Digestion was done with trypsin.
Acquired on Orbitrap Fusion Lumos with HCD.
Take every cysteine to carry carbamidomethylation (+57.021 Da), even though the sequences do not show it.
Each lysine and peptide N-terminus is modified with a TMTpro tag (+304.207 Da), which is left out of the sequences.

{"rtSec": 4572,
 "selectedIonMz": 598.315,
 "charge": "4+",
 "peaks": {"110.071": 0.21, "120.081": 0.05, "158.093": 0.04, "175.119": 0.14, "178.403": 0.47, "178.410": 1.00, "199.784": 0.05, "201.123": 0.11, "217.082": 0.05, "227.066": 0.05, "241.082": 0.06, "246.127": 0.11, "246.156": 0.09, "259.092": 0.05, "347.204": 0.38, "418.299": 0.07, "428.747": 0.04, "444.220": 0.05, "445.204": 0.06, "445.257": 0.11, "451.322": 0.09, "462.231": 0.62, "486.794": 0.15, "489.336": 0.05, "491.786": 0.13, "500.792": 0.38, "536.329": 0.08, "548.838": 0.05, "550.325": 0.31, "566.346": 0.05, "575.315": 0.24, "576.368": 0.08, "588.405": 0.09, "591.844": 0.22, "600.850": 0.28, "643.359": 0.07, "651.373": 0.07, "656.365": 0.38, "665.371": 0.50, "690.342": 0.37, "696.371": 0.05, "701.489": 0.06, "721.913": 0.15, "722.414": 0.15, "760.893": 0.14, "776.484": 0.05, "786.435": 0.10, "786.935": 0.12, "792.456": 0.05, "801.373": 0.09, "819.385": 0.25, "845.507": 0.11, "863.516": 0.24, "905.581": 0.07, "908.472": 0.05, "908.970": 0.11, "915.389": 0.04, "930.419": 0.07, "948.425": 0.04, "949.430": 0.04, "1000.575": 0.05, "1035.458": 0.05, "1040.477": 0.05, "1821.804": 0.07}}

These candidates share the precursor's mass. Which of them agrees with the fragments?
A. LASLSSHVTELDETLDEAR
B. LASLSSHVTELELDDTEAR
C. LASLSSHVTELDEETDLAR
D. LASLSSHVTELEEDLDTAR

It is D, LASLSSHVTELEEDLDTAR. b and y ions with a match: 14 for A, 16 for B, 16 for C and 21 for D.

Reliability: 0.99
Assigned peaks:
| m/z | ion |
|---|---|
| 110.071 | imm(H) |
| 158.093 | y1-NH3 |
| 175.119 | y1 |
| 201.123 | int(SL) |
| 217.082 | int(DT) |
| 241.082 | int(EE-H2O) |
| 246.156 | y2 |
| 259.092 | int(EE) |
| 347.204 | y3 |
| 418.299 | b1 |
| 444.220 | y4-H2O |
| 445.204 | y4-NH3 |
| 462.231 | y4 |
| 489.336 | b2 |
| 491.786 | b7-H2O^2 |
| 500.792 | b7^2 |
| 550.325 | b8^2 |
| 575.315 | y5 |
| 576.368 | b3 |
| 591.844 | b9-H2O^2 |
| 600.850 | b9^2 |
| 656.365 | b10-H2O^2 |
| 665.371 | b10^2 |
| 690.342 | y6 |
| 721.913 | b11^2 |
| 722.414 | b11^2 13C |
| 776.484 | b5 |
| 786.435 | b12^2 |
| 786.935 | b12^2 13C |
| 801.373 | y7-H2O |
| 819.385 | y7 |
| 845.507 | b6-H2O |
| 863.516 | b6 |
| 908.472 | b14^2 |
| 908.970 | b14^2 13C |
| 930.419 | y8-H2O |
| 948.425 | y8 |
| 949.430 | y8 13C |
| 1000.575 | b7 |